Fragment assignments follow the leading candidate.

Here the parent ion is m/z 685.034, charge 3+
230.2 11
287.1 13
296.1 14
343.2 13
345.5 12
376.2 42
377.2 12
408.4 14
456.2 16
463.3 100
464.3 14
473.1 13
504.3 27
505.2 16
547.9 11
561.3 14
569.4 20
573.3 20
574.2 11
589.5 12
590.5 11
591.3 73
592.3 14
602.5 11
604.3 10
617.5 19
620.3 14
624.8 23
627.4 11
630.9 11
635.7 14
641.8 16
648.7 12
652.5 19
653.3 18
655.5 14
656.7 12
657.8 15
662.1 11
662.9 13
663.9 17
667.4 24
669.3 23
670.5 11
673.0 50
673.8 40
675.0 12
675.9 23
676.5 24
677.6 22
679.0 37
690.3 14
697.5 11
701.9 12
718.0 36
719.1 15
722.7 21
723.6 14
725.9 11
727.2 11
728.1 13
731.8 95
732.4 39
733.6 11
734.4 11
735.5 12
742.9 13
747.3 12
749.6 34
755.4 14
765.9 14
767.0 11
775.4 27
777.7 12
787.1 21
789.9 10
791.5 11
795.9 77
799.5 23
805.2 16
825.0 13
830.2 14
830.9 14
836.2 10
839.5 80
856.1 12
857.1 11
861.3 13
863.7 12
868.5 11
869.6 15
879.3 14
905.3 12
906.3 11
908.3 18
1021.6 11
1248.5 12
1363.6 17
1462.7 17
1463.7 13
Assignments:
376.2 y1
463.3 y2
591.3 y3
690.3 y4
679.0 y10++
742.9 y11++
799.5 y12++
856.1 y13++
230.2 b3
343.2 b4
456.2 b5
569.4 b6
697.5 b7
589.5 b11++
1248.5 b12
624.8 b12++
1363.6 b13
1462.7 b14
731.8 b14++
795.9 b15++
839.5 b16++
673.8 b13-H2O++ or b13-NH3++
377.2 y1 M+1
464.3 y2 M+1
592.3 y3 M+1
1463.7 b14 M+1
Candidate: SAALLLQNDHNADVQSK[TMT6plex]
Estimated confidence: high
Chemical formula: C84[13C]4H146N25[15N]O30
Calculated monoisotopic mass: 2052.0803 Da
Protein match: Ankyrin-2 (ANK2, Q01484)
Protein's organism: Homo sapiens
Observed mass: 2052.080 Da

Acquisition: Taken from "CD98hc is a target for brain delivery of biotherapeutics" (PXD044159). Derived from Homo sapiens. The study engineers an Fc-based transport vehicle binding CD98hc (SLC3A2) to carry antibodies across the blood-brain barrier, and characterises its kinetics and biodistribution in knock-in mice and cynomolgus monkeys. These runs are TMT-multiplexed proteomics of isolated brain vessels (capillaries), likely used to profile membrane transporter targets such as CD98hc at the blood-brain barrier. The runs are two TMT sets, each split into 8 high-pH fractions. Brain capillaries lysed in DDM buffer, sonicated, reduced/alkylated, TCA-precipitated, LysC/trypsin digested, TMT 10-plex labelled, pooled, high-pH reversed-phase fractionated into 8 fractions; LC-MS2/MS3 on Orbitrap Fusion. The enzyme used for digestion was trypsin. Fragmentation by CID; spectra measured on Orbitrap Fusion. Fragment masses are of low resolution, good to about 0.5 m/z.